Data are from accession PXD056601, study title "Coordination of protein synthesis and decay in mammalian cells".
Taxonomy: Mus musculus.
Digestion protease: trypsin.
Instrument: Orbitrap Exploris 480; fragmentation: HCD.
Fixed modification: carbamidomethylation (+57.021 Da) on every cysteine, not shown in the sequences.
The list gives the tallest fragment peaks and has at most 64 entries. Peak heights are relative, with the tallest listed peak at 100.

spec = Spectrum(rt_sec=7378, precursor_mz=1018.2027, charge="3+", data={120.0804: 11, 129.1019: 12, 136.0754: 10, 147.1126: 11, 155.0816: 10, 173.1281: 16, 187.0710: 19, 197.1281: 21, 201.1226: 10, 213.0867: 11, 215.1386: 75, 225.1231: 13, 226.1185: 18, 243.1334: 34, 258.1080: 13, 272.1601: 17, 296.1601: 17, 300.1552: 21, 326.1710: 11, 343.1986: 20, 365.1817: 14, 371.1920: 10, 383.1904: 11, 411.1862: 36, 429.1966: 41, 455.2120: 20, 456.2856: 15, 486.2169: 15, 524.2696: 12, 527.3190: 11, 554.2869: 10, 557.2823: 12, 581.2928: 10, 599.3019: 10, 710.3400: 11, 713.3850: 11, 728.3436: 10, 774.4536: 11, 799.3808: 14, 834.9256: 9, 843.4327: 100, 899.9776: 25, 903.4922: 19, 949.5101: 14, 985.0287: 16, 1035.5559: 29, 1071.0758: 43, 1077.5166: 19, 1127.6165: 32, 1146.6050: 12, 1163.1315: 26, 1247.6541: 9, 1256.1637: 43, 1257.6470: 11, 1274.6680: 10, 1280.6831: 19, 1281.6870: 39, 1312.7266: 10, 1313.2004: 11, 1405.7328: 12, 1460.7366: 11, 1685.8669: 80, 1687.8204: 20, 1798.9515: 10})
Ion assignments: y1 147.1126 | y6 774.4536 | y7 903.4922 | y9 1146.6050 | y10 1274.6680 | y11 1460.7366 | y13 1685.8669 | y13²⁺ 843.4327 | y14 1798.9515 | y14²⁺ 899.9776 | y15²⁺ 949.5101 | y16²⁺ 985.0287 | y17²⁺ 1035.5559 | y18²⁺ 1071.0758 | y19²⁺ 1127.6165 | y20²⁺ 1163.1315 | y22²⁺ 1256.1637 | y23²⁺ 1312.7266 | y25²⁺ 1405.7328 | b2 243.1334 | b4 429.1966 | b6 599.3019 | b7 728.3436 | b8 799.3808 | y1-H2O 129.1019 | y10-NH3 1257.6470 | y13-NH3²⁺ 834.9256 | y22-NH3²⁺ 1247.6541 | b2-H2O 225.1231 | b3-H2O 296.1601 | b4-H2O 411.1862 | b5-H2O 524.2696 | b6-H2O 581.2928 | b7-H2O 710.3400 | a2 215.1386 | internal AD 187.0710 | internal PQ 226.1185 | internal EQ 258.1080 | internal TAV 272.1601 | internal IAD 300.1552 | internal ATAV 343.1986 | internal LGEA 371.1920
Proposed sequence: EIADLGEALATAVIPQWQKDEQRETLK (prob. 99%)
Calculated mass: 3051.5877 Da; Bond coverage: 18 of 26; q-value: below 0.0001; Protein's organism: Mus musculus; Precursor neutral mass: 3051.586 Da; Residues whose order the peaks leave open: E1-I2, A3-D4, P15-Q16, K19-D20, Q22-L26